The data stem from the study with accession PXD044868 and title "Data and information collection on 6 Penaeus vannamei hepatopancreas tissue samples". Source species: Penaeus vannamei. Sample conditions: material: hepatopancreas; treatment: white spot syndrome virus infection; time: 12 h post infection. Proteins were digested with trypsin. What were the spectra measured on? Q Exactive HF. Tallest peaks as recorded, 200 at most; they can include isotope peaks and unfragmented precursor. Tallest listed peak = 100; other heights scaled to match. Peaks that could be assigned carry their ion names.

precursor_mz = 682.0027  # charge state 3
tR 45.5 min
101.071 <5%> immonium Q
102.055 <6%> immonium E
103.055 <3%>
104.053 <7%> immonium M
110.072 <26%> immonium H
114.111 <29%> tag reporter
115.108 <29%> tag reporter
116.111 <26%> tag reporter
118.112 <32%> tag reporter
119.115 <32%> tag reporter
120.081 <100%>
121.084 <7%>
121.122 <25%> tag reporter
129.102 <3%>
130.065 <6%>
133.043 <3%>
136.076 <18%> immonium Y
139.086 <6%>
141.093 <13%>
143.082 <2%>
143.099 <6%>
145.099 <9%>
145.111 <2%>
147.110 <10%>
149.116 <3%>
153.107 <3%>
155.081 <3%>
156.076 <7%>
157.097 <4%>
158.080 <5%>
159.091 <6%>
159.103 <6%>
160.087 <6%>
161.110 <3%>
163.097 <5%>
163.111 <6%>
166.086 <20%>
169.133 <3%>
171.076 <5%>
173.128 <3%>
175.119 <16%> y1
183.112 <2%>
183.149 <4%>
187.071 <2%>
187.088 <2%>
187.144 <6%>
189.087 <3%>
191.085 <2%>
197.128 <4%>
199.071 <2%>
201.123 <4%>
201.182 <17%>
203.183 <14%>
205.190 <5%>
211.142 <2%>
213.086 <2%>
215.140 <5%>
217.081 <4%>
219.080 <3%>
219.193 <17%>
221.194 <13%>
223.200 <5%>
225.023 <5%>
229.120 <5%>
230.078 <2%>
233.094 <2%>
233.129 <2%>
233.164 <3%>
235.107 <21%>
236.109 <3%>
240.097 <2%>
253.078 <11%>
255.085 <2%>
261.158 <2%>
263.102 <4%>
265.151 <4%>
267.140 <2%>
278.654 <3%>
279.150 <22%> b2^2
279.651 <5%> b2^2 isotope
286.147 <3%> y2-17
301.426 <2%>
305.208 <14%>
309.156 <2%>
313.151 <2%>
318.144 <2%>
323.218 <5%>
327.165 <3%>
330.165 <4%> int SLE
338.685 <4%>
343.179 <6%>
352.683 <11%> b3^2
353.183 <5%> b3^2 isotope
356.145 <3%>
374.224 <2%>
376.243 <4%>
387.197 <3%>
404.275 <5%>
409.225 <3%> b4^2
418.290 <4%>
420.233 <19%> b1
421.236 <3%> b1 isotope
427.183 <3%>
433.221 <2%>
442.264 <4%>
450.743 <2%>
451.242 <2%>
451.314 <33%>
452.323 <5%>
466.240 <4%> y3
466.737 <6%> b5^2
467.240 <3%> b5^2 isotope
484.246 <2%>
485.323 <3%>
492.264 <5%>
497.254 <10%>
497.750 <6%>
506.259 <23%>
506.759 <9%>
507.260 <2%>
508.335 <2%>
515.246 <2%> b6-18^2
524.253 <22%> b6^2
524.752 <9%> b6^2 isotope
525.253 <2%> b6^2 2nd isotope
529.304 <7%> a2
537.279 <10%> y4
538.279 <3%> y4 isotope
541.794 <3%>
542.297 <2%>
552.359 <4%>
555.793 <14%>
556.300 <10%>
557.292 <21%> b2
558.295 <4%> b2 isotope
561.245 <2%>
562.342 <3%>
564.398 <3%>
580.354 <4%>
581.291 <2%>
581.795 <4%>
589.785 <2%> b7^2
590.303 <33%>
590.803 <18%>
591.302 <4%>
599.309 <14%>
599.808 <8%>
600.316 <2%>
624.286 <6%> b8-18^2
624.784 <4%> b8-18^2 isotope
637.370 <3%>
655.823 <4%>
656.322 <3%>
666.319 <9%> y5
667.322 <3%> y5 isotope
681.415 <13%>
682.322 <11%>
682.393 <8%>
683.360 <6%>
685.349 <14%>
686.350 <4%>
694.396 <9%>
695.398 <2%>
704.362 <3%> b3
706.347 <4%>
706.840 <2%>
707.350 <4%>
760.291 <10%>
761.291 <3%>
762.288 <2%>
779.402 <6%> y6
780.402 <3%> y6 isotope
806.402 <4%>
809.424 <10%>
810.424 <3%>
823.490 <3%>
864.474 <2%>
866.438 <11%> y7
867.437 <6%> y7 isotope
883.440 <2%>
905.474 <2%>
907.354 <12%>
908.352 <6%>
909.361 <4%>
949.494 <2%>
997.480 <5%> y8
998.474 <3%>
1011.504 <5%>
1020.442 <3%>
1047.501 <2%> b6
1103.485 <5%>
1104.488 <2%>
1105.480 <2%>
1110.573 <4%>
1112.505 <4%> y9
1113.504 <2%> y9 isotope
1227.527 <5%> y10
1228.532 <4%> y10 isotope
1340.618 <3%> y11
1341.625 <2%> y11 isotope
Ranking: {"[iTRAQ8plex]-DHFLDDMSLEAYQR": 0.90}
Molecular formula: C82[13C]7H134N23[15N]O29S | Calculated monoisotopic mass: 2042.9674 Da | Precursor error: +9.2 ppm | Share of listed intensity explained: 35% | Backbone bonds with an ion: 12 of 13 | Neutral mass: 2042.986 Da | Peptide ends: one end was not made by the enzyme | Order not shown by the fragments: Y12-Q13